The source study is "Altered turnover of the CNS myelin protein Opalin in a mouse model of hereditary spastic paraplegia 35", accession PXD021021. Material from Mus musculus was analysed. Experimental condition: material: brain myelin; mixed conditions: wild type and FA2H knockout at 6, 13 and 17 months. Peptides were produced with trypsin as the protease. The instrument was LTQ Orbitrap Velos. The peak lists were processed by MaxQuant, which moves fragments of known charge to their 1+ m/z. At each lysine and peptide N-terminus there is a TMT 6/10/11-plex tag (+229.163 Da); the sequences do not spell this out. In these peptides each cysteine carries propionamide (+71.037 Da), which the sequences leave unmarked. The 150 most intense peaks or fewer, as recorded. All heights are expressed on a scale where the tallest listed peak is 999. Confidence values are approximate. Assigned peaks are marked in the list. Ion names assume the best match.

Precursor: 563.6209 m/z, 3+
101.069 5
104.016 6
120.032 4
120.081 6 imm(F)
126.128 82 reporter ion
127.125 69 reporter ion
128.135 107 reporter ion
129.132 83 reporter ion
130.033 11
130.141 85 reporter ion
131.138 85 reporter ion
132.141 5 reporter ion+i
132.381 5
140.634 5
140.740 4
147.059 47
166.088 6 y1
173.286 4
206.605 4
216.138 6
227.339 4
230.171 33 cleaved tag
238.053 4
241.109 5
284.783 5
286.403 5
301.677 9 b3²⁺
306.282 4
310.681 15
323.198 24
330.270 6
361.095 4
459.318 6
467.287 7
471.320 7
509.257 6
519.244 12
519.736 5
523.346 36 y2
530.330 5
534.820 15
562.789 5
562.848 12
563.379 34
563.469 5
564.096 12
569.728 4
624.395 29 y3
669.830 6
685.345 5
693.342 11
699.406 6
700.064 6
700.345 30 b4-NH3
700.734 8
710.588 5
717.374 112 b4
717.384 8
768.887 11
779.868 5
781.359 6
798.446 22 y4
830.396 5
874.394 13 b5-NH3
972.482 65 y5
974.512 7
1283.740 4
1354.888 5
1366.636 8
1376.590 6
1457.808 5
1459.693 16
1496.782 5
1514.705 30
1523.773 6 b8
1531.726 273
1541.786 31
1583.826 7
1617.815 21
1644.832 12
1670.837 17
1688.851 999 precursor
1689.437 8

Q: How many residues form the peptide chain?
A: Its length is 9 residues.

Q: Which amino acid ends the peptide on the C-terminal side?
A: The residue is phenylalanine (F).

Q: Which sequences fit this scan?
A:
1. SREDCCTKF [very strong]

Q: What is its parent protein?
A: Isoform 2 of Neuronal membrane glycoprotein M6-b (Gpm6b, P35803-2), residues 297 to 305.

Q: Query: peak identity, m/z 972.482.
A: Assignment for m/z 972.482: y5, i.e. the last 5 residues (CCTKF), charge 1+.